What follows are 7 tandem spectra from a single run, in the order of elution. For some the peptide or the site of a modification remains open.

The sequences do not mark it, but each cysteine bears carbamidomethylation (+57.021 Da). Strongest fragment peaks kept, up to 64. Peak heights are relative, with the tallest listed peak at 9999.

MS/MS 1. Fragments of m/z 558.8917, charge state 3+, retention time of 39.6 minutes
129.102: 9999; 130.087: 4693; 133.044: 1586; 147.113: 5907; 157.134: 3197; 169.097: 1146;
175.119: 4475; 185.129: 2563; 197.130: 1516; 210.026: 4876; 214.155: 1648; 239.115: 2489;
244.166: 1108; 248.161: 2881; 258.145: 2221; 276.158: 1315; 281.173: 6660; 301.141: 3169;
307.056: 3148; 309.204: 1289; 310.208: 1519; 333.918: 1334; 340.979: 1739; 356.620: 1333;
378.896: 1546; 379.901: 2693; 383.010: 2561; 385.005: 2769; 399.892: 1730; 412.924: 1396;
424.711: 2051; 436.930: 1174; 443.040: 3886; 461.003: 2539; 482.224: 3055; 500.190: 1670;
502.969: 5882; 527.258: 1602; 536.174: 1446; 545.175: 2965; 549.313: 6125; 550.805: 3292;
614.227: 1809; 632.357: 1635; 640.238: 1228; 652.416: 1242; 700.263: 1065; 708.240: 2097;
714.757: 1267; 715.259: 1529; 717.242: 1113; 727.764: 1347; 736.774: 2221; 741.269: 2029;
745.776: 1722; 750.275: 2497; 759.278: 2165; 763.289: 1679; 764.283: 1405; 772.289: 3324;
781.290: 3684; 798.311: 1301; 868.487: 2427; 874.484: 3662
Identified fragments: 147.113 [y1], 276.158 [y2], 424.711 [y7 2+], 482.224 [y8 2+], 745.776 [y12 2+], 781.290 [y13 2+], 185.129 [b2], 700.263 [b12 2+], 129.102 [y1-H2O], 130.087 [y1-NH3], 258.145 [y2-H2O], 736.774 [y12-H2O 2+], 772.289 [y13-H2O 2+], 157.134 [a2]
Peptide: IAMENDDGRTEEEK, carrying a calcium ion in place of two protons (+37.947 Da) at an undetermined site [40%]
Neutral mass: 1673.653 Da

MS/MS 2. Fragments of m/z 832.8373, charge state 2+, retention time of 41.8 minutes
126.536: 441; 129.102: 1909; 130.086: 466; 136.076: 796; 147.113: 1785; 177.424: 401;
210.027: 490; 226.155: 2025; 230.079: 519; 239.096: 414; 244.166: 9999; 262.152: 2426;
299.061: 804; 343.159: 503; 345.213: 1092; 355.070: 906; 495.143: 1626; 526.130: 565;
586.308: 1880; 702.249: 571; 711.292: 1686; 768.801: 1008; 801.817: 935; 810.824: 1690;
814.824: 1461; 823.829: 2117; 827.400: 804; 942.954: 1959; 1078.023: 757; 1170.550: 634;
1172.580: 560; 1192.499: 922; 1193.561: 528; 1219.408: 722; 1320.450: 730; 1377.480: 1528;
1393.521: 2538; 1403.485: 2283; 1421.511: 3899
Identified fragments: 147.113 [y1], 244.166 [y2], 345.213 [y3], 768.801 [y15 2+], 495.143 [b5], 1219.408 [b13], 1320.450 [b14], 1421.511 [b15], 129.102 [y1-H2O], 130.086 [y1-NH3], 226.155 [y2-H2O], 1403.485 [b15-H2O], 823.829 [precursor-H2O 2+], 230.079 [int ND], 136.076 [immonium Y]
Peptide: GADNDGSGSESGYTTPK with a sodium ion in place of a proton (+21.982 Da) (unlocalised) [40%]
Neutral mass: 1663.660 Da

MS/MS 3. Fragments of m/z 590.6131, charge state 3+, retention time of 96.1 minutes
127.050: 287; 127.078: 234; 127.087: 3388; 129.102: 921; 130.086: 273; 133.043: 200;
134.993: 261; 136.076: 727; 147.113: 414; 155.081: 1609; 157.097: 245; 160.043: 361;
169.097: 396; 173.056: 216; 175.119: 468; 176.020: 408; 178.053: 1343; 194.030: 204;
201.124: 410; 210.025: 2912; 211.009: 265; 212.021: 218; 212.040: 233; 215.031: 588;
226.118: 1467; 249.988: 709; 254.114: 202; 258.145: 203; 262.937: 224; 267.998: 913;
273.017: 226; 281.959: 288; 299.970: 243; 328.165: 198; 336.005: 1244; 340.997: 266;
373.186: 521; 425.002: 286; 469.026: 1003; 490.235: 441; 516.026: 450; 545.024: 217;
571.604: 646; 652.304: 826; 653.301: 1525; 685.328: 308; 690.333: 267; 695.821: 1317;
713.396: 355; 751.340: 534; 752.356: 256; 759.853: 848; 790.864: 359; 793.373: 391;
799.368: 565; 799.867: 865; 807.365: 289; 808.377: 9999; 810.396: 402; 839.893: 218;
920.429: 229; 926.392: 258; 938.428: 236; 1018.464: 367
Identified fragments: no ion series assigned
Peptide: no confident match
Neutral mass: 1768.817 Da

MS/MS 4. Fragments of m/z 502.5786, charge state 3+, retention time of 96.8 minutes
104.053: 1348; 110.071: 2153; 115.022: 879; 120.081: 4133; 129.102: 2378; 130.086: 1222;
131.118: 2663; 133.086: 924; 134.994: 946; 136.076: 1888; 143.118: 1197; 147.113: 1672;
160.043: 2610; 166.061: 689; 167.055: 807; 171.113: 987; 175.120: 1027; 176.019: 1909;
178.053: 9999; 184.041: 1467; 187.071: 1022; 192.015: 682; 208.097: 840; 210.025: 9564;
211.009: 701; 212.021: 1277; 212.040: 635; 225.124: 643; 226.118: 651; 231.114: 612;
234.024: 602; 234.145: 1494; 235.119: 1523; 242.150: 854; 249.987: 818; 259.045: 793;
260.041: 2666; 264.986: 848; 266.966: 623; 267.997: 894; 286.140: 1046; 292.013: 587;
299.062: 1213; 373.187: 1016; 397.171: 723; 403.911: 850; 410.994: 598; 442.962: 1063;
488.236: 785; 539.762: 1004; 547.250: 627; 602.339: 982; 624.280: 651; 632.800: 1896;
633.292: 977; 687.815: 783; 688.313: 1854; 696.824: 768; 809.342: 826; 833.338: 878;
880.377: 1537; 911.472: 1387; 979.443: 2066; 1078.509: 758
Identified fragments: 147.113 [y1], 234.145 [y2], 809.342 [y6], 880.377 [y7], 979.443 [y8], 1078.509 [y9], 539.762 [y9 2+], 632.800 [y11 2+], 696.824 [y12 2+], 242.150 [b2], 129.102 [y1-H2O], 130.086 [y1-NH3], 624.280 [y11-NH3 2+], 687.815 [y12-H2O 2+], 688.313 [y12-NH3 2+], 225.124 [b2-NH3], 286.140 [int GEV], 120.081 [immonium F], 136.076 [immonium Y]
Peptide: LQGEVVAFDYQSK with a sodium ion in place of a proton (+21.982 Da) (unlocalised) [90%]
Protein match: Protein LSM12 (Lsm12, Q9D0R8)
Neutral mass: 1504.714 Da

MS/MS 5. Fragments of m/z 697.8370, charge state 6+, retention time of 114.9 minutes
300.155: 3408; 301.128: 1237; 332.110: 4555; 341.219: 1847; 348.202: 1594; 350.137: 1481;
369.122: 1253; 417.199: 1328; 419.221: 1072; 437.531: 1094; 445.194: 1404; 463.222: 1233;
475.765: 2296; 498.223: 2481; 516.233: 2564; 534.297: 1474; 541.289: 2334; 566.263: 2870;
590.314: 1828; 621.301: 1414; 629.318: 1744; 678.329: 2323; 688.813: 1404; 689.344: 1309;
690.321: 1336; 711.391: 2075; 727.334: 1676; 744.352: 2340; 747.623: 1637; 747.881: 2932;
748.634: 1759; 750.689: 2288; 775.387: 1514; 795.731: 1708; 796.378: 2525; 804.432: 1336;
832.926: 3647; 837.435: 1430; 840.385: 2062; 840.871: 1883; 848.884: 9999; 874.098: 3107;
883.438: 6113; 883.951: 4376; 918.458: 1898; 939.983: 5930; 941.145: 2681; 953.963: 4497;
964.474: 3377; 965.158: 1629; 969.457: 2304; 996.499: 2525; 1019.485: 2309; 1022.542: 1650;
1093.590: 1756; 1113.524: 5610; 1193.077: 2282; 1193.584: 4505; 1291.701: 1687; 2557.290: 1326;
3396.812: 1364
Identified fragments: 534.297 [y5], 969.457 [y8], 1113.524 [y10], 621.301 [y11 2+], 678.329 [y12 2+], 848.884 [y15 2+], 566.263 [y15 3+], 953.963 [y17 2+], 1019.485 [y18 2+], 1193.077 [y21 2+], 795.731 [y21 3+], 996.499 [y27 3+], 332.110 [b3], 445.194 [b4], 516.233 [b5], 629.318 [b6], 744.352 [b7], 727.334 [y13-NH3 2+], 840.385 [y15-NH3 2+], 498.223 [b5-H2O], 417.199 [a4], 300.155 [int DLA], 348.202 [int LPH], 350.137 [int DYA], 463.222 [int ALDY], 1193.584 [y21 2+ M+1]
Peptide: SEDLALDYASQPASLPHPHIMPLPEDNKGSCFQSGSKR at M+2 [85%] / SEDLALDYASQ[+0.9840]PASLPHPHIMPLPEDNKGSCFQSGSKR at M+1 [5%]
Chemical formula: C180H279N51O60S2
Bond coverage: 15 of 37
Protein match: BTB/POZ domain-containing protein KCTD20 (Kctd20, Q8CDD8)
Neutral mass: 4180.978 Da (M+2 peak)

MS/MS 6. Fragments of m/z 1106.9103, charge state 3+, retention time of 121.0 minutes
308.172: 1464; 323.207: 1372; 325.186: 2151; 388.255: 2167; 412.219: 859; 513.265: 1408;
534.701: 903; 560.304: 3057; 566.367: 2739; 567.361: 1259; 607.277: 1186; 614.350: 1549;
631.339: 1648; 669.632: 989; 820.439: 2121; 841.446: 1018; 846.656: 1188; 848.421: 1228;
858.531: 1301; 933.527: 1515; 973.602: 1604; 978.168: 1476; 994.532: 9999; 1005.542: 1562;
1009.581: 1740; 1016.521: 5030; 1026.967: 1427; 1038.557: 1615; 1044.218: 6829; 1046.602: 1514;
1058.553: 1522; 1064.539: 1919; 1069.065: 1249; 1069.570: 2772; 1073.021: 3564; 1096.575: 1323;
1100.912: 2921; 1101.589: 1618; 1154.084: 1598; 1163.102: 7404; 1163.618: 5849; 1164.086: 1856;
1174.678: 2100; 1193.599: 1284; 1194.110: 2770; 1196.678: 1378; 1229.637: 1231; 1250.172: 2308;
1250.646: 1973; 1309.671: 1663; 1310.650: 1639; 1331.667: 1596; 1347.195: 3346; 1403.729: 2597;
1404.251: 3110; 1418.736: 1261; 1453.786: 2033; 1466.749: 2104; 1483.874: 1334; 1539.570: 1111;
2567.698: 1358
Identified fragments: 388.255 [y3], 560.304 [y5], 994.532 [y9], 1309.671 [y12], 1073.021 [y21 2+], 1193.599 [y23 2+], 1250.172 [y24 2+], 1347.195 [y26 2+], 1403.729 [y27 2+], 1044.218 [y30 3+], 513.265 [b5], 820.439 [b8], 933.527 [b9], 1046.602 [b10], 1174.678 [b11], 841.446 [b16 2+], 1005.542 [b20 2+], 1163.102 [b23 2+], 1096.575 [b22-H2O 2+], 1154.084 [b23-H2O 2+], 1100.912 [precursor-H2O 3+], 308.172 [int LGH], 325.186 [int PQV], 412.219 [int SPQV], 1194.110 [y23 2+ M+1]
Peptide: TSPQVLGHILKPGTTESGALSLDPSHIGDLQK + a sodium ion in place of a proton (+21.982 Da) (site open) [40%]
Neutral mass: 3317.709 Da

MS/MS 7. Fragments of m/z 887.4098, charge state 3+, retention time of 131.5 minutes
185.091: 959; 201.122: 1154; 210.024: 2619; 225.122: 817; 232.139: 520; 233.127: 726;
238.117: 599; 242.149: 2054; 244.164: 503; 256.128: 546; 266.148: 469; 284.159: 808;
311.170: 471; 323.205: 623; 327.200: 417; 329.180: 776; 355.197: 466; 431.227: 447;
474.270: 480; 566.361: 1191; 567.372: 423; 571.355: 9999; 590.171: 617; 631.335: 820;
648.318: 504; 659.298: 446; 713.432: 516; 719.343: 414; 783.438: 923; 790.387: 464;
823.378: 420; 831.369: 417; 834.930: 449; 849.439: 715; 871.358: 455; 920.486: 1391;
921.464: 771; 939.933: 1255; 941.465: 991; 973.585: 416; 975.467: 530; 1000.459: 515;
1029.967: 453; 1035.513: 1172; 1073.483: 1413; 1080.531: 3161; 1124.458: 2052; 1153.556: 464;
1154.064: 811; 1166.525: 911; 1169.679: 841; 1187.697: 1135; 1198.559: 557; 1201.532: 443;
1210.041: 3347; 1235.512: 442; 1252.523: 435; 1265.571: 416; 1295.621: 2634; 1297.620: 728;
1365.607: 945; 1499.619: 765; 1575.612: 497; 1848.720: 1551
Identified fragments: 571.355 [y5], 849.439 [y7], 920.486 [y8], 1035.513 [y9], 1198.559 [y10], 1295.621 [y11], 648.318 [y11 2+], 823.378 [y14 2+], 1029.967 [y18 2+], 1073.483 [y19 2+], 1166.525 [y20 2+], 1210.041 [y21 2+], 242.149 [b2], 329.180 [b3], 1365.607 [b12], 1201.532 [y21-NH3 2+], 1265.571 [y22-NH3 2+], 225.122 [b2-NH3], 311.170 [b3-H2O], 185.091 [int PS], 266.148 [int PSV-H2O], 284.159 [int PSV]
Peptide: IQSWSTTNPNVDPYDAYDPSVLR with a sodium ion in place of a proton (+21.982 Da); the site is not settled [90%]
Protein match: Striatin (Strn, O55106)
Neutral mass: 2659.208 Da

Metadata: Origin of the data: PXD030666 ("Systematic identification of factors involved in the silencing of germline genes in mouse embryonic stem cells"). Origin (species): Mus musculus. Experimental condition: material: embryonic stem cells; genotype: Usp7 knockout; treatment: anti-USP7 immunoprecipitation; extract: USP7 immunoprecipitate. Proteins were subjected to digestion with trypsin. The measurements were made on Q Exactive Plus.